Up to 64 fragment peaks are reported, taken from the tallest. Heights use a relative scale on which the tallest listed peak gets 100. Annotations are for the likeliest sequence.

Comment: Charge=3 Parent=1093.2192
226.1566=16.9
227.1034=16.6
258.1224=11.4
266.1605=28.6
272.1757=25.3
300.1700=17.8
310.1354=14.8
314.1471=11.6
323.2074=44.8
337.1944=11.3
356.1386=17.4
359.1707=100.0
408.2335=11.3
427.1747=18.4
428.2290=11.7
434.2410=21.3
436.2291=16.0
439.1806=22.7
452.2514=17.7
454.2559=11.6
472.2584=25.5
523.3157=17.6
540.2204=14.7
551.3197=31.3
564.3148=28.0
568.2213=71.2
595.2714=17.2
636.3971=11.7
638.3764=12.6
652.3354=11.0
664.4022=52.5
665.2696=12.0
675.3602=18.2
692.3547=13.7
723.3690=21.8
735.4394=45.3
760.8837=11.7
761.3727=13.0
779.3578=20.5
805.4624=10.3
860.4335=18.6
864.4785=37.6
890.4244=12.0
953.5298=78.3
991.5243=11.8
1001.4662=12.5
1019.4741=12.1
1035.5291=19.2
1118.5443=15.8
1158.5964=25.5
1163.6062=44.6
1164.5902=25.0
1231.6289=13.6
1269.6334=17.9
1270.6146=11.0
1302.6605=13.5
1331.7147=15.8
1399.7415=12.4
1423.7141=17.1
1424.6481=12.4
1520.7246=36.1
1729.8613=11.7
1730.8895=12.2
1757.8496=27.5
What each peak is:
y9: 953.5298
y13: 1423.7141
y14: 1520.7246
y14 2+: 760.8837
b3: 359.1707
b4: 472.2584
b10: 1035.5291
b13: 1331.7147
y25-NH3 2+: 1302.6605
internal PPK: 323.2074
internal WLQ: 428.2290
internal PPDE: 439.1806
internal EPPK: 452.2514
internal PPKEV: 551.3197
internal PPDEE: 568.2213
internal PAPEEA: 595.2714
internal PPKEVL: 664.4022
Peptide call: TAWLQGGLAHKPAPEEAPPDEEPPKEVLAEA, 0.60; alternatively something unlisted, 0.40

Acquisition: Source organism: Mus musculus. Conditions of this sample: strain: C57BL/6J; material: retina; extract: global proteome (no glycan enrichment). Digestion of the proteins employed trypsin. Instrument: LTQ Orbitrap Velos; fragmentation: HCD.